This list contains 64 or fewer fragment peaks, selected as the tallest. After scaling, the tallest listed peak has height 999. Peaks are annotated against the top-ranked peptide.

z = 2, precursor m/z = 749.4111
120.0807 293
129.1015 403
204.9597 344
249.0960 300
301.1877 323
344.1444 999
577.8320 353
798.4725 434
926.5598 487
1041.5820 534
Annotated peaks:
b3 344.1444
y10 1041.5820
y9 926.5598
y8 798.4725
y1-H2O 129.1015
y11^2+ 577.8320
y3 301.1877
Match: IDDLDKELAALGPK
Confidence: 0.90
Elemental formula: C66H112N16O23
Error: -0.7 ppm
Bond coverage: 5 of 13
Protein: diaminopimelate epimerase (CHLRE_05g237400v5, A0A2K3DT07)
Position in protein: 211-224
Organism: Chlamydomonas reinhardtii

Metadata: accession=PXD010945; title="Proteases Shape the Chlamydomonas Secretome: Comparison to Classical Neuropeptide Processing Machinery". Species: Chlamydomonas reinhardtii. Conditions of this sample: material: soluble secretome of mating gametes; extract: SDS-PAGE gel slice, tryptic digest. The proteins underwent trypsin digestion. Acquired on Orbitrap Fusion.